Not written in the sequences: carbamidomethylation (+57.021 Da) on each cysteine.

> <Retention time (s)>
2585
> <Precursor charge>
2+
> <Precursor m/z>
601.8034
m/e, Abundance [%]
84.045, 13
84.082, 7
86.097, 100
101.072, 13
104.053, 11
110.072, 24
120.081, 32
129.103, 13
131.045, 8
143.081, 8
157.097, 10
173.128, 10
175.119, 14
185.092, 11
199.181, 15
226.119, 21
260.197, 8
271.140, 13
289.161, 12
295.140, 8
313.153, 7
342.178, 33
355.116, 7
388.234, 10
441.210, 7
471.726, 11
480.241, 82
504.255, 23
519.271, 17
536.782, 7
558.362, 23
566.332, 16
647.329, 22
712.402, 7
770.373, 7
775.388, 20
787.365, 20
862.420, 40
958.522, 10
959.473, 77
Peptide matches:
* [Carbamyl]-SLPSQQMVNR, 0.99
PTMs: carbamylation on the N-terminus; Elemental formula: C48H83N17O17S; Calculated mass: 1201.5874 Da; Precursor mass error: +4.1 ppm; Species: Homo sapiens; Precursor neutral mass: 1201.592 Da
Matched peaks:
mz,ion
84.045,immonium Q-NH3
86.097,immonium L/I
101.072,immonium Q
104.053,immonium M
131.045,b1
157.097,internal PS-CO
175.119,y1
185.092,internal PS
226.119,b2-H2O
289.161,y2
295.140,internal PSQ-H2O
313.153,internal PSQ
388.234,y3
441.210,internal PSQQ
471.726,y8-NH3 2+
480.241,y8 2+
519.271,y4
536.782,y9 2+
647.329,y5
775.388,y6
862.420,y7
959.473,y8

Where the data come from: Derived from Homo sapiens. The sample: strain: U2OS; treatment: hydroxyurea; time: 2 h; extract: His10-SUMO-2 conjugate purification (denaturing). Proteins were cut into peptides with trypsin. Fragmentation mode: HCD.